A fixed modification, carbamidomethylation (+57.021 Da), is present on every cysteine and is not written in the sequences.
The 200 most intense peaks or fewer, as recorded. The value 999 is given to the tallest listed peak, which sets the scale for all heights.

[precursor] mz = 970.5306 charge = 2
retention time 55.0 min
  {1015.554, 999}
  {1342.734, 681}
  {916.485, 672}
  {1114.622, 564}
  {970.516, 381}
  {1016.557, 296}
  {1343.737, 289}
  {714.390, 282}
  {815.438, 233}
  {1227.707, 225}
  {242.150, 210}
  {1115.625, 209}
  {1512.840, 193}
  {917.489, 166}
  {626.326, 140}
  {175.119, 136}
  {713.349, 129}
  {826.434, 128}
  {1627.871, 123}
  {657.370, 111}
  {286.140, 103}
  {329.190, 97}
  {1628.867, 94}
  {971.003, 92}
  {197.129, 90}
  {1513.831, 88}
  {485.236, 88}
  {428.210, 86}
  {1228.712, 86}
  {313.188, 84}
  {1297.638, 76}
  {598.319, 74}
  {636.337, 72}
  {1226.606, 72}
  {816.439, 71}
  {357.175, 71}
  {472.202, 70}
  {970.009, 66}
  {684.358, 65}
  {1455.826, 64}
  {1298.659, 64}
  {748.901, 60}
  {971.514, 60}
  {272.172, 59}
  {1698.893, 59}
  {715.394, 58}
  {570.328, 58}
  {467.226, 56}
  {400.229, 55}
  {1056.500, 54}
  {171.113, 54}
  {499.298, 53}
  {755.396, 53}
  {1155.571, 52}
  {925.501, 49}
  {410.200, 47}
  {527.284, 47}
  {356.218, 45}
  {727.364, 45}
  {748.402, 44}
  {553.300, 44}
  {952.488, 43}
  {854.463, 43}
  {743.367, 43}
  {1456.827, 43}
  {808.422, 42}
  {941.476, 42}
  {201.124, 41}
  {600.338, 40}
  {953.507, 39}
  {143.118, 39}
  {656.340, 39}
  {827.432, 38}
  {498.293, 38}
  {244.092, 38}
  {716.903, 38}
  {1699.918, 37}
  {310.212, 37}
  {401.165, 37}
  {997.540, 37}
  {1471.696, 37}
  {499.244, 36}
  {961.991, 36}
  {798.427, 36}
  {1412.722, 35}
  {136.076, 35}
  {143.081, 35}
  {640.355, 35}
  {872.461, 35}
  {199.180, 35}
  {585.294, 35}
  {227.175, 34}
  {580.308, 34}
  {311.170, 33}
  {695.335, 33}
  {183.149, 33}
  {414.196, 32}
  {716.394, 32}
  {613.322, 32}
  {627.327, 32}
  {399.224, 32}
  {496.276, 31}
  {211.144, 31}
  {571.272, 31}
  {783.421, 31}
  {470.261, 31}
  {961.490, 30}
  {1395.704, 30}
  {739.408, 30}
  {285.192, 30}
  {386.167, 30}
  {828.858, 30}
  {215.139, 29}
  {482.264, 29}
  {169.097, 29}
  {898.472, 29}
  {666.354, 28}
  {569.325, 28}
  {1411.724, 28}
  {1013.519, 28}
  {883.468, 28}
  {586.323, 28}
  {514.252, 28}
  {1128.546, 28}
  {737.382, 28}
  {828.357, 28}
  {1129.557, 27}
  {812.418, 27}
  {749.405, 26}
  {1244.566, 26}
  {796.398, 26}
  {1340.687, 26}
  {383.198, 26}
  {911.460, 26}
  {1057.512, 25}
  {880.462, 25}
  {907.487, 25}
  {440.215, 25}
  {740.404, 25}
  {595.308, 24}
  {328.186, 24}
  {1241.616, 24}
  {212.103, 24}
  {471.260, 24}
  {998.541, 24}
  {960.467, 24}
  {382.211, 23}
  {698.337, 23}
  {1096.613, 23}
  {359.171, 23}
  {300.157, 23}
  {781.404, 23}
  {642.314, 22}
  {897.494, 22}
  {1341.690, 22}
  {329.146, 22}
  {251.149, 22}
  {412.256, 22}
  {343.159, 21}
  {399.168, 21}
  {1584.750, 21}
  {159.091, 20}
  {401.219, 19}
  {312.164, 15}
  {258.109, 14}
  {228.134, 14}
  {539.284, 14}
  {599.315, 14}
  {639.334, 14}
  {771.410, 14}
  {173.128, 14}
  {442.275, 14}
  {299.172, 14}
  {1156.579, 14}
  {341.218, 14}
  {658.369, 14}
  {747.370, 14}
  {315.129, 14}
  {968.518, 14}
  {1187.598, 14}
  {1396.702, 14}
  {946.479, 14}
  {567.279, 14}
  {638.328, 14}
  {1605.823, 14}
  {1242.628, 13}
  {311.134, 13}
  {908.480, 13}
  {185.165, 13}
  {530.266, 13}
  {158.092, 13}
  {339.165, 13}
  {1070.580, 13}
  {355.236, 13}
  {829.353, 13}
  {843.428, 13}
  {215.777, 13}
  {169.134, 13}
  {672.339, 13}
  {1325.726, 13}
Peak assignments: y1 175.119, y2 272.172, y3 329.190, y4 442.275, y5 499.298, y7 657.370, y8 714.390, y9 815.438, y10 916.485, y11 1015.554, y12 1114.622, y13 1227.707, y14 1342.734, y15 1455.826, y16 1512.840, y17 1627.871, y18 1698.893, b2 143.081, b3 242.150, b4 313.188, b5 428.210, b6 485.236, b7 598.319, b8 713.349, b9 826.434, b10 925.501, y1-17 158.092, y3-17 312.164, y10-18 898.472, y11-18 997.540, y12-18 1096.613, y16-17^2 748.402, b5-18 410.200, b6-18 467.226, b7-18 580.308, b8-18 695.335, b9-18 808.422, b10-18 907.487, a4 285.192, a7 570.328, internal AV-28 143.118, internal AV 171.113, internal VT-28 173.128, internal VT 201.124, internal GLG 228.134, internal ADG 244.092, internal VAD 286.140, internal DLV 328.186, internal VADG 343.159, internal AVAD 357.175, internal GIDL 399.224, internal DGID 401.165, y7 M+1 658.369, y8 M+1 715.394, y8 M+2 716.394, y16-17^2 M+1 748.901, y16-17^2 M+2 749.405, y9 M+1 816.439, b9 M+1 827.432, y10 M+1 917.489, y11-18 M+1 998.541, y11 M+1 1016.557, y12 M+1 1115.625, y13 M+1 1228.712, y14 M+1 1343.737, y15 M+1 1456.827, y16 M+1 1513.831, y17 M+1 1628.867
Hits:
  AAVADGIDLVVTTGGTGLGPR, probability 99%
Modified residues: none | Calculated mass: 1939.0375 Da | Matched intensity: 64% | Cleavages seen: 18 of 20 | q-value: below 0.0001 | Residues whose order the peaks leave open: G15-T16

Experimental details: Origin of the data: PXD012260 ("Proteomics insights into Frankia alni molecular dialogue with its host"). The material is from Frankia alni ACN14a. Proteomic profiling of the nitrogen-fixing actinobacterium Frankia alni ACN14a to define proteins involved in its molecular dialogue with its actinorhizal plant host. Sample conditions: strain: ACN14a. The protein sample was treated with trypsin for digestion. Which instrument? Q Exactive.